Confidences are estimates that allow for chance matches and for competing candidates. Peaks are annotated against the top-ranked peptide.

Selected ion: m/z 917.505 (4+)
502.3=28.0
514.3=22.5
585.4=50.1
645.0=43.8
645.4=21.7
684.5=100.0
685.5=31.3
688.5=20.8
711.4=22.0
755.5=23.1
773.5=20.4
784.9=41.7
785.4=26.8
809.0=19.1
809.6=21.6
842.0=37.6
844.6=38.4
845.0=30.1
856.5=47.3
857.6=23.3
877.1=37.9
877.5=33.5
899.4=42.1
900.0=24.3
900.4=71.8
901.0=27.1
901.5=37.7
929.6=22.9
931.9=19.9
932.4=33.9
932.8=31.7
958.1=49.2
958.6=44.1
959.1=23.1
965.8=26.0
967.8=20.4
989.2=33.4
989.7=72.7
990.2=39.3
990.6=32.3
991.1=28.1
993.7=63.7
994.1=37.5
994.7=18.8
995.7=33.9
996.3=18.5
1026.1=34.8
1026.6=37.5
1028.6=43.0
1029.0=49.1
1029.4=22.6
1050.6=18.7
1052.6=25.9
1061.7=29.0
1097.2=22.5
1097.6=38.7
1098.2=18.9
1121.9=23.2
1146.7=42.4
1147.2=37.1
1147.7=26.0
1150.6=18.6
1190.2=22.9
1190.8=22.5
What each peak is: 514.3 = y4; 585.4 = y5; 684.5 = y6; 755.5 = y7; 856.5 = y8; 688.5 = y10^2+; 773.5 = y12^2+; 809.0 = y13^2+; 901.0 = y15^2+; 929.6 = y16^2+; 958.1 = y17^2+; 993.7 = y18^2+; 711.4 = b10^2+; 784.9 = b11^2+; 877.1 = b13^2+; 1026.1 = b17^2+; 1061.7 = b18^2+; 1097.2 = b19^2+; 1146.7 = b20^2+; 1028.6 = b25^3+; 1190.2 = b21^2+ or y29^3+; 685.5 = y6 isotope; 857.6 = y8 isotope
Suggested sequence: [Acetyl]-GDQALSFLK[iTRAQ8plex]DFLAGGIAAAVSK[iTRAQ8plex]TAVAPIER
Confidence in the match: 99%
Formula: C152[13C]14H272N42[15N]2O48
Theoretical neutral mass: 3666.0606 Da
Share of listed intensity explained: 38%
Bond coverage: 15 of 29
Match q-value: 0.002
From protein: ADP/ATP translocase 1 (Slc25a4, P48962)
Species: Mus musculus
Residues whose order the peaks leave open: G1-D10, I16-A17, S21-K22, P27-R30

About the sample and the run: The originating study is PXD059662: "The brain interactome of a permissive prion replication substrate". Source species: Mus musculus. Sample details: material: brain; treatment: in vivo formaldehyde crosslinking (transcardiac perfusion); extract: anti-PrP immunoprecipitation eluate (HuM-D18 Fab), tryptic peptides. Protein cleavage by trypsin. Spectra were recorded on Orbitrap Fusion using CID fragmentation. Expect fragment mass errors of up to 0.5 m/z.